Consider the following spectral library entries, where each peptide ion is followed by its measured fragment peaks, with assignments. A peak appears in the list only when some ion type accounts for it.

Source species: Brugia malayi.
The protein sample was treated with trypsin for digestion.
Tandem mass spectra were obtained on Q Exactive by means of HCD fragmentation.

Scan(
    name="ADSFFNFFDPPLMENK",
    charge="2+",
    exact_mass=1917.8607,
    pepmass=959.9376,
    mzs=np.array([120.081,129.102,130.086,147.113,159.076,183.149,187.071,195.112,203.066,207.112,211.143,217.096,234.123,235.107,244.128,256.092,261.089,261.155,262.117,274.102,308.196,342.183,372.186,390.198,403.160,439.235,521.237,568.278,665.253,731.373,811.404,812.321,828.425,943.453,1090.521,1237.582,1351.634]),
    intensities=np.array([100,26,9,8,10,15,19,7,6,19,18,7,5,8,6,16,6,15,16,15,17,6,9,8,7,11,12,11,6,9,7,5,88,14,18,7,11]),
    ann=["Imm-F","y1-H2O","y1-NH3","y1","a2","internal PL-CO","b2","internal PP","internal DS","internal SF-CO","internal PL","internal SF-H2O","internal FN-CO","internal SF","y2-NH3","b3-H2O","internal ME","y2","internal FN","b3","internal PPL","internal PLM","y3-H2O","y3","b4-H2O","internal PPLM","y4","internal PPLME","b6-NH3","y6","y7-NH3","b7-NH3","y7","y8","y9","y10","y11"]
)
Conf.: very high, 99%

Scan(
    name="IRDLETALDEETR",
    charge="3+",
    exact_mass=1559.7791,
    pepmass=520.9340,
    mzs=np.array([102.055,112.087,145.097,158.092,173.091,175.118,201.123,215.138,217.081,225.122,229.117,243.133,245.076,253.165,259.139,270.191,276.165,368.191,385.217,405.207,470.306,498.301,516.239,534.249,599.348,627.343,649.276,700.395,710.380,728.390,762.359,771.432,781.416,799.426,833.396]),
    intensities=np.array([49,17,9,37,8,75,18,46,19,16,16,11,18,30,17,9,64,21,35,24,10,17,12,55,19,36,100,13,32,27,39,26,9,58,9]),
    ann=["Imm-E","Imm-R-NH3","internal TA-CO","y1-NH3","internal TA","y1","internal DL-CO","internal LE-CO","internal DE-CO","internal LE-H2O","internal DL","internal LE","internal DE","b2-NH3","y2-NH3","b2","y2","b3-NH3","b3","y3","a4","b4","y4-H2O","y4","a5","b5","y5","a6","b6-H2O","b6","y6","a7","b7-H2O","b7","y7"]
)
Conf.: very high, 99%

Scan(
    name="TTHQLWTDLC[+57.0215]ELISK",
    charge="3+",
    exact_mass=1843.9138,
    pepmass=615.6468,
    mzs=np.array([102.055,110.072,129.103,130.087,133.043,147.113,159.092,173.129,183.114,199.071,201.124,216.135,217.082,234.145,262.086,266.126,274.122,290.081,340.162,347.230,403.166,460.313,468.220,548.777,581.307,589.357,749.385,767.385,862.469,977.499,983.457]),
    intensities=np.array([7,100,21,21,15,22,49,13,9,6,22,7,11,33,10,21,8,23,13,11,21,10,20,7,23,9,38,7,13,9,11]),
    ann=["Imm-E","Imm-H","y1-H2O","y1-NH3","Imm-C(cam)","y1","Imm-W","internal IS-CO","internal IS-H2O","internal TD-H2O","internal IS","y2-H2O","internal TD","y2","internal C[+57.0215]E-CO","internal HQ","internal LC[+57.0215]","internal C[+57.0215]E","b3","y3","internal LC[+57.0215]E","y4","b4","b9^2","b5","y5","y6","b6","y7","y8","b8"]
)
Conf.: very high, 99%

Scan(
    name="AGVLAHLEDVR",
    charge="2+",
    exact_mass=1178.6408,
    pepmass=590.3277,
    mzs=np.array([110.071,158.092,175.118,209.103,223.155,228.133,251.149,257.160,274.186,341.216,384.702,476.761,495.217,549.310,631.338,768.395,839.432,906.462,952.516]),
    intensities=np.array([26,5,25,14,13,23,7,4,100,4,4,12,7,6,11,20,20,18,5]),
    ann=["Imm-H","y1-NH3","y1","internal AH","internal HL-CO","b3","internal HL","y2-NH3","y2","b4","y6^2","y8^2","internal HLED","b6","y5","y6","y7","b9","y8"]
)
Conf.: very high, 99%

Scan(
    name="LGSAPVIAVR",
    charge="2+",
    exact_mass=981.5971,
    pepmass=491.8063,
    mzs=np.array([112.087,131.081,141.102,143.118,145.060,157.133,158.092,159.076,169.097,169.133,171.112,175.119,185.128,197.128,198.087,216.097,240.134,257.160,258.144,268.164,274.186,284.195,301.186,310.212,311.170,327.717,328.197,329.182,345.223,381.248,397.746,441.280,458.307,482.799,557.376,637.402,654.428,725.464,812.496,869.518]),
    intensities=np.array([3,4,4,13,4,5,7,3,5,37,32,28,7,39,6,2,34,7,17,4,4,3,5,9,14,22,5,5,11,11,5,3,27,5,16,3,100,9,16,27]),
    ann=["Imm-R-NH3","internal SA-CO","internal AP-CO","a2","internal GS","internal IA-CO","y1-NH3","internal SA","internal AP","internal PV-CO","b2","y1","internal IA","internal PV","internal GSA-H2O","internal GSA","b3-H2O","y2-NH3","b3","internal APV","y2","internal VIA","a4","internal PVI","b4-H2O","y6^2","y3-NH3","b4","y3","internal APVI","y8-H2O^2","y4-NH3","y4","precursor-H2O^2","y5","y6-NH3","y6","y7","y8","y9"]
)
Conf.: very high, 99%